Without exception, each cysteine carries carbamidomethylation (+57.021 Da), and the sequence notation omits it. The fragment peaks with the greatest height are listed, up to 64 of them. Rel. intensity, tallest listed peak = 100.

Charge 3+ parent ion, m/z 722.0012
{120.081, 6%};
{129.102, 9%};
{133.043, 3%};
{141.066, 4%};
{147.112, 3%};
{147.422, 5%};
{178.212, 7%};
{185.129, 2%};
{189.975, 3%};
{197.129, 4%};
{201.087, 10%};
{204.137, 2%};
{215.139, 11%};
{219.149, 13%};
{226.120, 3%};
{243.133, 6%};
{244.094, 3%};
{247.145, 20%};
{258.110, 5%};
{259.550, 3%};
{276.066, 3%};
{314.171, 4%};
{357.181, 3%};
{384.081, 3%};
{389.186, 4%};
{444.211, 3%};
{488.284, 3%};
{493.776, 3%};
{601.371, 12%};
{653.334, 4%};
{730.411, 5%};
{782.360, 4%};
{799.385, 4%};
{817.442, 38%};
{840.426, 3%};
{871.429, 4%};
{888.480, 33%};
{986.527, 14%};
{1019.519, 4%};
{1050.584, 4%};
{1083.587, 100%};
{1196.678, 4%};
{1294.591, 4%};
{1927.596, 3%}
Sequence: ELAEINEACDMASELNNIK
Posterior probability: 99%
Next best: none
Modifications: only the fixed ones | Molecular formula: C88H146N24O35S2 | Calculated mass: 2162.9824 Da | Precursor error: -0.3 ppm | From protein: U4/U6 small nuclear ribonucleoprotein Prp31 (LOC113504382, A0A7E5WNU7) | Location: 186-204 | Neutral mass: 2162.982 Da | Residues the ladder does not order: E1-L2, E4-E7, A8-D10, N16-I18
Annotation: 129.102 (y(1)-H2O) | 133.043 (immonium C(cam)) | 147.112 (y(1)) | 215.139 (a(2)) | 243.133 (b(2)) | 314.171 (b(3)) | 444.211 (int(SELN)) | 488.284 (y(4)) | 601.371 (y(5)) | 730.411 (y(6)) | 782.360 (b(7)-NH3) | 799.385 (b(7)) | 817.442 (y(7)) | 888.480 (y(8)) | 1019.519 (y(9))

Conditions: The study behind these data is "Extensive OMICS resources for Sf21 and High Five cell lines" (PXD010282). The study covers Spodoptera frugiperda and Trichoplusia ni. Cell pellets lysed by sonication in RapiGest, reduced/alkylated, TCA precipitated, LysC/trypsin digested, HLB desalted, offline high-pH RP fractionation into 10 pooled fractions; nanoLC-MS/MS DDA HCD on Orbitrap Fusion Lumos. The sample: strain: High Five; material: cells; extract: tryptic peptides, high pH reversed-phase prefractionated; method: MaxQuant Andromeda peak list, HCD FTMS. The proteins had been digested by trypsin. These are deconvoluted peaks, so an ion of higher charge, the precursor included, can appear at its 1+ m/z.